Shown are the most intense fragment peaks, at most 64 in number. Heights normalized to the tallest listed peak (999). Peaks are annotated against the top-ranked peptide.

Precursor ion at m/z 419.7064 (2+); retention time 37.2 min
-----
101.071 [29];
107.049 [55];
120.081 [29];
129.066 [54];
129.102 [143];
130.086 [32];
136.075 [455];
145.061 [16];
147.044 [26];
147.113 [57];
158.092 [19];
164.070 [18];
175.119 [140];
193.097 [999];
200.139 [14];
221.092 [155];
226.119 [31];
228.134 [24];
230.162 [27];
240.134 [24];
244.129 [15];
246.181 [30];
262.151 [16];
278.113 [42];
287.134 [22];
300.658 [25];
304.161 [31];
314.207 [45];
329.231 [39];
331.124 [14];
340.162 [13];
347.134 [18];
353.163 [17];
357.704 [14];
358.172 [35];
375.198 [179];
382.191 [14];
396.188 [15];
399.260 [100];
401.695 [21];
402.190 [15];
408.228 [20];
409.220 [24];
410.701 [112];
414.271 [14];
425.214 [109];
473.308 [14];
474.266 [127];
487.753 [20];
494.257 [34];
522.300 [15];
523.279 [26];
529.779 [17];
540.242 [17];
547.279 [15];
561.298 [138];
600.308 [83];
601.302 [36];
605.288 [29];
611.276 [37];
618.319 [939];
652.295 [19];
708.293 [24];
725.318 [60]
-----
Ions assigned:
175.12 y1
304.16 y2
375.20 y3
474.27 y4
561.30 y5
618.32 y6
221.09 b2
278.11 b3
158.09 y1-NH3
287.13 y2-NH3
358.17 y3-NH3
600.31 y6-H2O
300.66 y6-H2O(2+)
382.19 y7-H2O(2+)
347.13 b4-H2O
193.10 a2
410.70 precursor-H2O(2+)
145.06 int(GS)
226.12 int(GSV-H2O)
244.13 int(GSV)
136.08 Imm-Y
Interpretation: GYGSVAER, 0.99
Elemental formula: C35H55N11O13; Calculated mass: 837.3981 Da; Mass error: +0.2 ppm; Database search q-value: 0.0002; Neutral mass: 837.398 Da

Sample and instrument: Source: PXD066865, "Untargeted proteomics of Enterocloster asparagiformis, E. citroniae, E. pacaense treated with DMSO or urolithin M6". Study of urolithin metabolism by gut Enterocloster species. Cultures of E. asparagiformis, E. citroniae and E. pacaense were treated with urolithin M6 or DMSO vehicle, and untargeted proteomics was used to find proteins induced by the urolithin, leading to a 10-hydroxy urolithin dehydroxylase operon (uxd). Recorded for this sample: material: cell lysate; treatment: vehicle (DMSO); time: 4 h. The protein sample was treated with trypsin for digestion. The spectra were recorded on Orbitrap Fusion.